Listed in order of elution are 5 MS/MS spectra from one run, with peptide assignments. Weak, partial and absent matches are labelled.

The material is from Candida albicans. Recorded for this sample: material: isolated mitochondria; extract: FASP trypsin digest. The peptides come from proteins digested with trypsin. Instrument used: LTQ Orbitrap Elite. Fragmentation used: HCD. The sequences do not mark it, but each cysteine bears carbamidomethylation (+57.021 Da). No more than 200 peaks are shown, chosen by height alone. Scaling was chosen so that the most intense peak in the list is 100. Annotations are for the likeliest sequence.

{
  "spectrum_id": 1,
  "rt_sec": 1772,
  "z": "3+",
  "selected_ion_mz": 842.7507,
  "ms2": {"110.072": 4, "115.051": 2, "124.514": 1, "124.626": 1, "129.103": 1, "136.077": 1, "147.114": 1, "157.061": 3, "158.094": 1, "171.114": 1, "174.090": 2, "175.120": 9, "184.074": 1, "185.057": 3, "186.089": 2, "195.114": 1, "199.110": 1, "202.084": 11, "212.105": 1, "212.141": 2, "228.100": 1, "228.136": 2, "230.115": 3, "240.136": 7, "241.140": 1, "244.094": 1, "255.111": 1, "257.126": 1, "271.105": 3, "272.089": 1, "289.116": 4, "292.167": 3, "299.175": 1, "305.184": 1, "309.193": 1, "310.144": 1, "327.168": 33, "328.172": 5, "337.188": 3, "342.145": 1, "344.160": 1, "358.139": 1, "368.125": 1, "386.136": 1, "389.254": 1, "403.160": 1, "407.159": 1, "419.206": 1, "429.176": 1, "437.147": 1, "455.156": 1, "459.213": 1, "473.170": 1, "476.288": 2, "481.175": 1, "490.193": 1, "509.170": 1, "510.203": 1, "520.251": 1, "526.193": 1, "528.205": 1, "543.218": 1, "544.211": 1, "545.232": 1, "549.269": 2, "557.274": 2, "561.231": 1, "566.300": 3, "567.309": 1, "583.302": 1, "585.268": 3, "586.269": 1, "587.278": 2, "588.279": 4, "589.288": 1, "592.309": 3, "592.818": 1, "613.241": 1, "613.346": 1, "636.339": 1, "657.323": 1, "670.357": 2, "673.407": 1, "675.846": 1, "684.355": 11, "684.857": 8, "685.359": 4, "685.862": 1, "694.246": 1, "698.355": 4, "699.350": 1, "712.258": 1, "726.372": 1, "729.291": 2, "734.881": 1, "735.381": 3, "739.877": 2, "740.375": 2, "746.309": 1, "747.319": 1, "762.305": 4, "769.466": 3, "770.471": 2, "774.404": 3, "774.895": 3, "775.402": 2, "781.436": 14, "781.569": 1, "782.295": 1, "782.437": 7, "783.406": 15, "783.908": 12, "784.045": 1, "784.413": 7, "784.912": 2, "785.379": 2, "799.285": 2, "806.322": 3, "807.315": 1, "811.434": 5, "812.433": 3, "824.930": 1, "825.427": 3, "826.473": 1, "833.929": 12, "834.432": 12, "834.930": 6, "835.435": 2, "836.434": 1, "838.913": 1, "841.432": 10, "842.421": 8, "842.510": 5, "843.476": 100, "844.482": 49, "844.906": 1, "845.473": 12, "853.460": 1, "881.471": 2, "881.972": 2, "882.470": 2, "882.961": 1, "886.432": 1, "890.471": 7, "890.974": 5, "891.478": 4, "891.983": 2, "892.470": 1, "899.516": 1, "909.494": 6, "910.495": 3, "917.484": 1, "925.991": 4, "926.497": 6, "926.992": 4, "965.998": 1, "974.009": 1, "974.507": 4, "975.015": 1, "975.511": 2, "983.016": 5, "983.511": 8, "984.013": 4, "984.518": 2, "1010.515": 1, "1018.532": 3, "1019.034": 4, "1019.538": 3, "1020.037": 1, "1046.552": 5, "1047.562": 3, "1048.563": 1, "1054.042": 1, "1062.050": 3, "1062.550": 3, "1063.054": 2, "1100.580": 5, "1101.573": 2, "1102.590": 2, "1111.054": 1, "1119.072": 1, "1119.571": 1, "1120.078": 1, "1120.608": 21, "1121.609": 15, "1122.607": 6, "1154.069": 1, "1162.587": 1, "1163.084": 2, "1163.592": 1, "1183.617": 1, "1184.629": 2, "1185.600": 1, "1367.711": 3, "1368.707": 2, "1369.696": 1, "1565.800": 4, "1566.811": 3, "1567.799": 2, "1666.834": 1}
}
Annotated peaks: y1 +R = 175.120, y3 +IT = 389.254, y4 +S = 476.288, y5 +H = 613.346, y7 +PA = 781.436, y8 +Q = 909.494, y9 +H = 1046.552, y10 +H = 1183.617, y10^2+ = 592.309, y12 +PS = 1367.711, y12^2+ = 684.355, y13^2+ +T = 734.881, y14 +P = 1565.800, y14^2+ = 783.406, y15^2+ +T = 833.929, y16^2+ +L = 890.471, y17^2+ +A = 925.991, y18^2+ +N = 983.016, y19^2+ +A = 1018.532, y20^2+ +S = 1062.050, y21^2+ +N = 1119.072, y22^2+ +S = 1162.587, b2 +SN = 202.084, b3 +S = 289.116, b4 +N = 403.160, b5 +S = 490.193, b6 +A = 561.231, b8 +NA = 746.309, y1-17 = 158.094, y8-17 = 892.470, y10-18^2+ = 583.302, y12-17^2+ = 675.846, y13-17^2+ = 726.372, y14-18^2+ = 774.404, y14-17^2+ = 774.895, y15-18^2+ = 824.930, y16-18^2+ = 881.471, y17-17^2+ = 917.484, y18-18^2+ = 974.009, y18-17^2+ = 974.507, y22-17^2+ = 1154.069, b2-18 = 184.074, b2-17 = 185.057, b3-18 = 271.105, b3-17 = 272.089, b4-17 = 386.136, b5-17 = 473.170, b6-18 = 543.218, b8-17 = 729.291, a2 = 174.090, p^3+ = 842.421, internal TP-28 = 171.114, internal AN = 186.089, internal TP = 199.110, internal ANA = 257.126, internal NAL = 299.175, internal SANA = 344.160, internal PSHH = 459.213, internal PTPSH = 520.251, imm(H) = 110.072, y12^2+ isotope = 684.857, y12^2+ 2nd isotope = 685.359, y12^2+ 3rd isotope = 685.862, y13^2+ isotope = 735.381, y14-17^2+ isotope = 775.402, y7 isotope = 782.437, y14^2+ isotope = 783.908, y14^2+ 2nd isotope = 784.413, y14^2+ 3rd isotope = 784.912, y15-18^2+ isotope = 825.427, y15^2+ isotope = 834.432, y15^2+ 2nd isotope = 834.930, y15^2+ 3rd isotope = 835.435, y16-18^2+ isotope = 881.972, y16-18^2+ 2nd isotope = 882.470, y16^2+ isotope = 890.974, y16^2+ 2nd isotope = 891.478, y16^2+ 3rd isotope = 891.983, y8 isotope = 910.495, y17^2+ isotope = 926.497, y17^2+ 2nd isotope = 926.992, y18-17^2+ isotope = 975.015, y18-17^2+ 2nd isotope = 975.511, y18^2+ isotope = 983.511, y18^2+ 2nd isotope = 984.013, y18^2+ 3rd isotope = 984.518, y19^2+ isotope = 1019.034, y19^2+ 2nd isotope = 1019.538, y19^2+ 3rd isotope = 1020.037, y9 isotope = 1047.562, y9 2nd isotope = 1048.563, y20^2+ isotope = 1062.550, y20^2+ 2nd isotope = 1063.054, y21^2+ isotope = 1119.571, y21^2+ 2nd isotope = 1120.078, y22^2+ isotope = 1163.084, y22^2+ 2nd isotope = 1163.592, y10 isotope = 1184.629, y12 isotope = 1368.707, y14 isotope = 1566.811
Rank 1: SNSNSANALTPTPSHHQPAHSITR picked at isotope +1 (confident)

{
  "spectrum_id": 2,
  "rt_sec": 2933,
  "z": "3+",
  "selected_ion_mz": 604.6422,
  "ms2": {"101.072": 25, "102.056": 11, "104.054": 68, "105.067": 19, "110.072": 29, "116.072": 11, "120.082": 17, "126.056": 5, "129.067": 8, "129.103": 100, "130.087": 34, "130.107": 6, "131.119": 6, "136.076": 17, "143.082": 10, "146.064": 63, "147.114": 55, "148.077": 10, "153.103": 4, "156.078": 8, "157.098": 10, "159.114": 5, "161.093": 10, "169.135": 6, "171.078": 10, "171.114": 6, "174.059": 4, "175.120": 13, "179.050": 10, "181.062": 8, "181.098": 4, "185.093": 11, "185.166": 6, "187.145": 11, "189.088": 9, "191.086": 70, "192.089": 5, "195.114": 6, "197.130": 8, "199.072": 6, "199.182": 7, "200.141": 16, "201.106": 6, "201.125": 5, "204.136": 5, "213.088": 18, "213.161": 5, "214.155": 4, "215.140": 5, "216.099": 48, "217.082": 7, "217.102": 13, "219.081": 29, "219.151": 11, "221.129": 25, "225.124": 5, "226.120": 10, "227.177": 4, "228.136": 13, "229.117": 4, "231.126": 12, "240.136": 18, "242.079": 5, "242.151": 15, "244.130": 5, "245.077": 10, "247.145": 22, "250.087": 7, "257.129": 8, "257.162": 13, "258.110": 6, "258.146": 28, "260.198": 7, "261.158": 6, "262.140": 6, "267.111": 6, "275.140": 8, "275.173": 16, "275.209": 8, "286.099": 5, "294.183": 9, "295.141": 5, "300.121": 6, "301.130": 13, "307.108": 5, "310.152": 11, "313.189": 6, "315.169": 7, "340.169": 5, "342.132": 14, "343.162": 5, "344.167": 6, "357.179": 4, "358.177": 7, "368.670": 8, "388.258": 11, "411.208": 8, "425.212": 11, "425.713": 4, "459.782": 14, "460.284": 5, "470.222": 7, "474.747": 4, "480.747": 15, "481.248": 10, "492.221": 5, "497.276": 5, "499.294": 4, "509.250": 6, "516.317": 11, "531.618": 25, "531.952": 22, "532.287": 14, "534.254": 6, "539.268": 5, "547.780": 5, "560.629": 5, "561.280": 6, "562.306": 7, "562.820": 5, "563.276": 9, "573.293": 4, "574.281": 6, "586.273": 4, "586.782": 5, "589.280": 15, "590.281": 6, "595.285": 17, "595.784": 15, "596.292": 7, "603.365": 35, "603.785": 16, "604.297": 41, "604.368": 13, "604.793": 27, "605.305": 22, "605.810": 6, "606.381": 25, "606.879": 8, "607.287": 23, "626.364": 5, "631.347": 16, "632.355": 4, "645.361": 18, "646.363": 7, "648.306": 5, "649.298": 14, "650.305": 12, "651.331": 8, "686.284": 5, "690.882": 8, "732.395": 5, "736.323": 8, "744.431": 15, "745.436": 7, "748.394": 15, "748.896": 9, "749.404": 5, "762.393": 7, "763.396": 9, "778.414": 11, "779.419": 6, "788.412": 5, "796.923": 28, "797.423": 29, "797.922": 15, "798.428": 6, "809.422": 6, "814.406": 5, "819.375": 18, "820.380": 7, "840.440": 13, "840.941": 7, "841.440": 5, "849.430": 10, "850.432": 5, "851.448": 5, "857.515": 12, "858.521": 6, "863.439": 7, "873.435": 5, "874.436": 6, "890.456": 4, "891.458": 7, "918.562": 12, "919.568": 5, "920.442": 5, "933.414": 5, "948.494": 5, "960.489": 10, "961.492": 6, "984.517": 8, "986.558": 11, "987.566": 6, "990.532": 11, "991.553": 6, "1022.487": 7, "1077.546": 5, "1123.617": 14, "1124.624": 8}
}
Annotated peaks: y1 +K = 147.114, y2 +Q = 275.173, y3 +L = 388.258, y4 +Q = 516.317, y5 +E = 645.361, y6 +V = 744.431, y7 +L = 857.515, y8 +E = 986.558, y9 +H = 1123.617, y10^2+ +K = 626.364, y11^2+ +E = 690.882, y12^2+ +D = 748.394, y13^2+ +P = 796.923, y13^3+ = 531.618, y14^2+ +S = 840.440, y14^3+ = 560.629, b2 +MS = 219.081, b11^2+ = 648.306, y1-18 = 129.103, y1-17 = 130.087, y2-18 = 257.162, y2-17 = 258.146, y4-17 = 499.294, y13-17^2+ = 788.412, a2 = 191.086, internal SPD = 300.121, internal PDE = 342.132, internal VEQ = 357.179, internal PDEKH = 607.287, imm(Q) = 101.072, imm(E) = 102.056, imm(M) = 104.054, imm(H) = 110.072, y1-18 isotope = 130.107, a2 isotope = 192.089, y13^3+ isotope = 531.952, y13^3+ 2nd isotope = 532.287, y5 isotope = 646.363, y6 isotope = 745.436, y12^2+ isotope = 748.896, y12^2+ 2nd isotope = 749.404, y13^2+ isotope = 797.423, y13^2+ 2nd isotope = 797.922, y13^2+ 3rd isotope = 798.428, y14^2+ isotope = 840.941, y14^2+ 2nd isotope = 841.440, y7 isotope = 858.521, y8 isotope = 987.566, y9 isotope = 1124.624
Rank 1: MSPDEKHELVEQLQK picked at isotope +1 (confident)

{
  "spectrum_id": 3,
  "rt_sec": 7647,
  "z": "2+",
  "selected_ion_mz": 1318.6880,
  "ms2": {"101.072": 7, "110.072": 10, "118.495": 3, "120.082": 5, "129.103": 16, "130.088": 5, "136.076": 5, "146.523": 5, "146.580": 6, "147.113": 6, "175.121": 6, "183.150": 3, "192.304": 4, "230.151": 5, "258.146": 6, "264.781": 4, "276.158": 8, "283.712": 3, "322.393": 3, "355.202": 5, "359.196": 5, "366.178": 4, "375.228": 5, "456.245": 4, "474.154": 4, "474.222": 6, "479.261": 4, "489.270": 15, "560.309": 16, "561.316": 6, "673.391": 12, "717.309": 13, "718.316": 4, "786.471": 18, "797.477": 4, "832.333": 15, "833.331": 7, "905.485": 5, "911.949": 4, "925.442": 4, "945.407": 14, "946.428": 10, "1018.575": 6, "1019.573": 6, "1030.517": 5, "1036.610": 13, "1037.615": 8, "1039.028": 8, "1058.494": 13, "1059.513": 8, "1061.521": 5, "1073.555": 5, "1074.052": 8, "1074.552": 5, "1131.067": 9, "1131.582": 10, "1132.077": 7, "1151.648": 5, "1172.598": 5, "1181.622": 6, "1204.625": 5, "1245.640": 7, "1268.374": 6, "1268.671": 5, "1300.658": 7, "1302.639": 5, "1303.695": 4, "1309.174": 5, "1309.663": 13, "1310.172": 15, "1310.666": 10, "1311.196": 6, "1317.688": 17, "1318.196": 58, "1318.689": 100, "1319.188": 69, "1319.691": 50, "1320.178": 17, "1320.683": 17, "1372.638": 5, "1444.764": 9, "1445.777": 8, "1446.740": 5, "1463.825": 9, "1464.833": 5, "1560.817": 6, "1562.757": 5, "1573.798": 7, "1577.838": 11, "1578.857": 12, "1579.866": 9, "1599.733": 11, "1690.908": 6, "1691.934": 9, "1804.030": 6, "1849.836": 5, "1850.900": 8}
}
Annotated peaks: y1 +K = 147.113, y2 +E = 276.158, y3 +V = 375.228, y4 +N = 489.270, y5 +A = 560.309, y6 +L = 673.391, y7 +L = 786.471, y9 +HI = 1036.610, y10 +D = 1151.648, y13 +AQI = 1463.825, y14 +N(deam) = 1578.857, y15 +I = 1691.934, b2 +TK = 230.151, b3 +E = 359.196, b4 +D = 474.222, b6 +QD = 717.309, b7 +D = 832.333, b8 +I = 945.407, b9 +I = 1058.494, b12 +N(deam)AQ = 1372.638, b16 = 1850.900, b18^2+ +LL = 1039.028, b20^2+ +AN = 1131.582, b22^2+ +VE = 1245.640, y1-18 = 129.103, y1-17 = 130.088, y2-18 = 258.146, y14-18 = 1560.817, y19-17^2+ = 1073.555, y20-17^2+ = 1131.067, b18-17^2+ = 1030.517, b21-17^2+ = 1172.598, p-18^2+ = 1309.663, p^2+ = 1318.689, internal IDH = 366.178, internal IDHI = 479.261, imm(Q) = 101.072, imm(H) = 110.072, y5 isotope = 561.316, b6 isotope = 718.316, b7 isotope = 833.331, y9 isotope = 1037.615, y19-17^2+ isotope = 1074.052, y19-17^2+ 2nd isotope = 1074.552, b20^2+ isotope = 1132.077, p-18^2+ isotope = 1310.172, p-18^2+ 2nd isotope = 1310.666, p^2+ isotope = 1319.188, p^2+ 2nd isotope = 1319.691, y13 isotope = 1464.833, y14 isotope = 1579.866
Rank 1: TKEDQDDIIN(deam)AQIDHILLANVEK (likely) or TKEDQDDIINAQIDHILLANVEK picked at isotope +1 (unlikely)
Either deamidation, or the instrument picked a heavier isotope.

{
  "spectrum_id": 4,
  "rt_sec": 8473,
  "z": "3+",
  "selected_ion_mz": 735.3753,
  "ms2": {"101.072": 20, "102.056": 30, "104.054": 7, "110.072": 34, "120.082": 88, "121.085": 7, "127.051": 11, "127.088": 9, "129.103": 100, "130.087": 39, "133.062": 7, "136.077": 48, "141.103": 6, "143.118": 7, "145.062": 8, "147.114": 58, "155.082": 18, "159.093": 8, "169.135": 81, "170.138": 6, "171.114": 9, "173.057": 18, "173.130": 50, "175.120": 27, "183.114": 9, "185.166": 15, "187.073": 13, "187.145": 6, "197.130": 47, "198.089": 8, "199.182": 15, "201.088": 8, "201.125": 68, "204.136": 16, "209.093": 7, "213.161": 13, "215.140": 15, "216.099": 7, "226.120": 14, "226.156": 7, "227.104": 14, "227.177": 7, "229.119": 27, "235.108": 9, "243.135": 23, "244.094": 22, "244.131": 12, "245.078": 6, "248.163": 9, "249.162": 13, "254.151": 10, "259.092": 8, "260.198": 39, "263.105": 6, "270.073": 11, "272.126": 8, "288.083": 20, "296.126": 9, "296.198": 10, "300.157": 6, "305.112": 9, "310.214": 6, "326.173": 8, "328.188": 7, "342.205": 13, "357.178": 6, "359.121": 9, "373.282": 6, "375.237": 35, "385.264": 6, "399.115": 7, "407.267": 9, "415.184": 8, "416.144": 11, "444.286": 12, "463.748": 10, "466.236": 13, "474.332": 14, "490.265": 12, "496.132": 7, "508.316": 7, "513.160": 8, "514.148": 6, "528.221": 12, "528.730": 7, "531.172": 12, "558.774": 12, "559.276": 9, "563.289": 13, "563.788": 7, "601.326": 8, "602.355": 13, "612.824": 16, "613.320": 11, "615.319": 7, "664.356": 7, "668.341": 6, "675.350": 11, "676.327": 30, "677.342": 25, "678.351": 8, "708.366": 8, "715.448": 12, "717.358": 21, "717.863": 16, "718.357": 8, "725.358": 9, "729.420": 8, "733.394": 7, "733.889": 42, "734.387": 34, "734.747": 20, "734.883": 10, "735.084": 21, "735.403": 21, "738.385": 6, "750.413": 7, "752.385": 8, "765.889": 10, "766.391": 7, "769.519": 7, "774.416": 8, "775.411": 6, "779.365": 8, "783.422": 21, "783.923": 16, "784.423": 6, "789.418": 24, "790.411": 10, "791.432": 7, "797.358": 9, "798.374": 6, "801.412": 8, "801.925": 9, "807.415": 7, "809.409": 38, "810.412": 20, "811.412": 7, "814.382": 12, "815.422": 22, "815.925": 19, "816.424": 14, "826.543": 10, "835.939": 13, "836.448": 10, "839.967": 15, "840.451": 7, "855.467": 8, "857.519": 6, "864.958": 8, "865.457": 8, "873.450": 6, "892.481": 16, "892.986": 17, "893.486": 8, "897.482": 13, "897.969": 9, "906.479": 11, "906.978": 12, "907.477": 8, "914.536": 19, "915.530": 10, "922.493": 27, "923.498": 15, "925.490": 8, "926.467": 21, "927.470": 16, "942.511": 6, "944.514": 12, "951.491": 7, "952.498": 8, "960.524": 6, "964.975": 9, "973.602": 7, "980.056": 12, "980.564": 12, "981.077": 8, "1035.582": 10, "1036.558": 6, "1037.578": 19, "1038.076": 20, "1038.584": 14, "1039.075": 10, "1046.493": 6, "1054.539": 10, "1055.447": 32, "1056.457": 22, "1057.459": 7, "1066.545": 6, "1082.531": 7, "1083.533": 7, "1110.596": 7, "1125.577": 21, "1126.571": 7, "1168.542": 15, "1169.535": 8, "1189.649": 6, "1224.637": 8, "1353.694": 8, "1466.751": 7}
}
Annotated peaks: y1 +K = 147.114, y2 +L = 260.198, y3 +F = 407.267, y3^2+ = 204.136, y4 +T = 508.316, y6 +ED = 752.385, y7 +G = 809.409, y8 +I = 922.493, y9 +I = 1035.582, b2 +LG = 171.114, b7 = 797.358, b9 +EE = 1055.447, b9^2+ = 528.221, b10 +I = 1168.542, y1-18 = 129.103, y1-17 = 130.087, b7-18 = 779.365, b13-18^2+ = 717.358, a2 = 143.118, internal IGE = 300.157, internal IGED = 415.184, imm(E) = 102.056, imm(H) = 110.072, imm(F) = 120.082, imm(F) isotope = 121.085, b13-18^2+ isotope = 717.863, y7 isotope = 810.412, y7 2nd isotope = 811.412, y8 isotope = 923.498, b9 isotope = 1056.457, b9 2nd isotope = 1057.459, b10 isotope = 1169.535
Rank 1: LGHCESIEEIIIGEDTFLK picked at isotope +1 (confident)

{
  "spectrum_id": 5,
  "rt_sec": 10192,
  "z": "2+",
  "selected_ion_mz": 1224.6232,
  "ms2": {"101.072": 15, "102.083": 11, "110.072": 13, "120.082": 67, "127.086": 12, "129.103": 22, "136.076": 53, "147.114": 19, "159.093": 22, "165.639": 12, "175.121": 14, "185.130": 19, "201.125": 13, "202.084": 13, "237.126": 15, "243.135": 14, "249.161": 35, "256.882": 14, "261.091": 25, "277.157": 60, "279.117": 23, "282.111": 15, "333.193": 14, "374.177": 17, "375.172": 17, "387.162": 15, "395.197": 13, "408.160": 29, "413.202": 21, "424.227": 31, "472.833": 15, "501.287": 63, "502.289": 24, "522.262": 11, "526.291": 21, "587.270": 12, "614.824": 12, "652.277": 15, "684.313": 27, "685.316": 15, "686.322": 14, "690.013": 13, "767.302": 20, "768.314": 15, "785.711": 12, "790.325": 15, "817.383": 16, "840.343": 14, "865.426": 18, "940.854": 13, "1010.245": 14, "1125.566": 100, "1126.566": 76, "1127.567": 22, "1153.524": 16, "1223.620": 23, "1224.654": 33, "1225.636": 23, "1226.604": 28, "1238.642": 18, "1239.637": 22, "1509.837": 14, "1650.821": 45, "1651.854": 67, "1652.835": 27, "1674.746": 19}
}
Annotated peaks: y1 +K = 147.114, y9 = 1125.566, y10 +I = 1238.642, b2 +LY = 277.157, b3 +F = 424.227, b5 +ME = 684.313, y1-18 = 129.103, a2 = 249.161, internal MEL = 374.177, internal PYN = 375.172, internal FME = 408.160, internal PDSII = 526.291, internal PYNNY = 652.277, internal PYNNYD = 767.302, imm(F) = 120.082, imm(Y) = 136.076, b5 isotope = 685.316, y9 isotope = 1126.566, y9 2nd isotope = 1127.567, y10 isotope = 1239.637
Rank 1: LYFMELPDSIIPYNNYDVIK picked at isotope +1 (probable)